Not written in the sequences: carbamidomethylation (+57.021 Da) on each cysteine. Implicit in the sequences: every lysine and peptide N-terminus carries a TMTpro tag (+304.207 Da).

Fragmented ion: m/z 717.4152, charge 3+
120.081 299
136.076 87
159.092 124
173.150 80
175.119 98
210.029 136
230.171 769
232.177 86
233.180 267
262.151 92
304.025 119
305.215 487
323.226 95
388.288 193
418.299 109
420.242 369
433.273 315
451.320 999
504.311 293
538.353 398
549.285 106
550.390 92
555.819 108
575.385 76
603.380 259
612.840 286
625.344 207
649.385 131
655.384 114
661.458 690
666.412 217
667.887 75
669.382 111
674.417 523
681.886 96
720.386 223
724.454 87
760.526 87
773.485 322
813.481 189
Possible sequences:
  DEKENLFQSK 99%
Chemical formula: C77[13C]21H159N17[15N]6O29 | Monoisotopic mass: 2149.2201 Da | Backbone bonds with an ion: 8 of 9 | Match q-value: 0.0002 | Neutral mass: 2149.224 Da
Peak identities: 451.320 (y1); 538.353 (y2); 666.412 (y3); 813.481 (y4); 420.242 (b1); 549.285 (b2); 555.819 (b4^2+); 612.840 (b5^2+); 669.382 (b6^2+); 649.385 (y3-NH3); 120.081 (immonium F); 305.215 (whole tag)

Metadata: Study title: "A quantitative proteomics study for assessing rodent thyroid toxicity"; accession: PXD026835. Organism: Rattus norvegicus. Sample conditions: strain: Wistar (RjHan:WI), male; material: liver; fraction: 1. Proteins were subjected to digestion with trypsin. Fragmentation by HCD; spectra measured on Q Exactive HF.